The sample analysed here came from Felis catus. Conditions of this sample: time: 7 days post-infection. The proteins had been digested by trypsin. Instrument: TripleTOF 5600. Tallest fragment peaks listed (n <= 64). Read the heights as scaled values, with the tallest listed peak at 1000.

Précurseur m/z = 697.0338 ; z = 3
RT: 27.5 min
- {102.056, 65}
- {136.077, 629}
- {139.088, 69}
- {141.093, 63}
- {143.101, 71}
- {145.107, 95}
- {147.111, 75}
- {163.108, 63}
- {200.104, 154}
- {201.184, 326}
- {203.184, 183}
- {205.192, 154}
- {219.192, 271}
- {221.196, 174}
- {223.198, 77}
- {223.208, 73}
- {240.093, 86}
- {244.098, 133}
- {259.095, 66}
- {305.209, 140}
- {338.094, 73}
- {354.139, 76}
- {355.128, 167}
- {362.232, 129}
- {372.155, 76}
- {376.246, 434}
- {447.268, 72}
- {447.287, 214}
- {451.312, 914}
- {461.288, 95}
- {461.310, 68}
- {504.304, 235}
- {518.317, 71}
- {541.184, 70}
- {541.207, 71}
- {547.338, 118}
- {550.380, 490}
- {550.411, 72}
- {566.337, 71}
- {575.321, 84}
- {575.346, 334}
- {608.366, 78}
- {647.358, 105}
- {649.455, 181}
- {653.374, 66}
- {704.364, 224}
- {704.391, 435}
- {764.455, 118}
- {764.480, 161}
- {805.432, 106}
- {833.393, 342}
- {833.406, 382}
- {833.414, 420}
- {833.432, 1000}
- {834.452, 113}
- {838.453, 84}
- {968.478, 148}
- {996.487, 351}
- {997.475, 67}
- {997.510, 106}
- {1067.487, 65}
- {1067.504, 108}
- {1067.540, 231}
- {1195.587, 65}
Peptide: (+304.21)-AAAEVNQDYGLDSK(+304.21)
P(correct): 0.90
Molecular formula: C76[13C]14H145N23[15N]2O31; Monoisotopic mass: 2088.0949 Da; Intensity explained: 22%; Bond coverage: 6 of 13; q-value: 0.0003; From protein: Fumarate hydratase, mitochondrial (FH, A0ABI7WHS5); Position in protein: 124-137; Protein's organism: Felis catus; Neutral mass: 2088.080 Da
Annotation: 136.077: Y immonium, 305.209: intact tag, 376.246: b1, 447.287: b2, 451.312: y1, 518.317: b3, 647.358: b4, 653.374: y3